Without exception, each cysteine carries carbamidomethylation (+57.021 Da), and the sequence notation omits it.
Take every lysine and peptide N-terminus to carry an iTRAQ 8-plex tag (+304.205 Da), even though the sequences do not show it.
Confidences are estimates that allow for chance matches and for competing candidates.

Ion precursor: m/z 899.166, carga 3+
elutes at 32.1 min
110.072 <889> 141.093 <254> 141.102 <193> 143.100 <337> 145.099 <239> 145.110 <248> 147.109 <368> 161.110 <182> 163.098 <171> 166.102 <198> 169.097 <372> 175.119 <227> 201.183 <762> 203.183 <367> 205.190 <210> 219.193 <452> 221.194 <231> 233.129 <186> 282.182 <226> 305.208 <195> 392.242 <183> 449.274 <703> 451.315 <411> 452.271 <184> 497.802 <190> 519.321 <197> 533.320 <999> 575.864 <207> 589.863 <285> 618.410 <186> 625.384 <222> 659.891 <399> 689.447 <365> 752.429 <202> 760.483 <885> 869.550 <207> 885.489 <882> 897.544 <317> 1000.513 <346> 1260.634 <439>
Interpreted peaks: y1 = 175.119, y8 = 885.489, y9 = 1000.513, y11 = 1260.634, b1 = 392.242, b3 = 618.410, b4 = 689.447, b5 = 760.483, b6 = 897.544, b6(2+) = 449.274, b7(2+) = 497.802, b8(2+) = 533.320, b9(2+) = 589.863, b10(2+) = 625.384, b11-H2O(2+) = 659.891, a6 = 869.550, PA-CO internal = 141.102, PA internal = 169.097, PAI internal = 282.182, immonium H = 110.072
Top hit: SLLAAHPAIASVPYN[Deamidated]GLGQQQVR [98%]
Formula: C113[13C]7H195N34[15N]O35; Calculated mass: 2694.4760 Da; Backbone bonds with an ion: 13 of 22; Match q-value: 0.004; Protein: Putative modulator of DNA gyrase (MAE_33690, B0JMA6); Location: 133-155; Precursor neutral mass: 2694.476 Da; Order not shown by the fragments: S11-V12, P13-Y14, G16-V22

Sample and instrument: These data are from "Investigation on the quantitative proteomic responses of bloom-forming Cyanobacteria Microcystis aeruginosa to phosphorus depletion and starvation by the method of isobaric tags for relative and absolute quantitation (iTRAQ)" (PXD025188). Sample organism: Microcystis aeruginosa. Experimental condition: strain: FACHB-905; material: cells; medium: BG-11 with varied phosphorus; time: 7 days; mixed conditions: phosphorus 5.4 mg/L (2 replicates), 0.054 mg/L (3 replicates), 0 mg/L (3 replicates); fraction: SCX fraction 7. Digestion enzyme: trypsin. Acquisition: HCD on Q Exactive HF.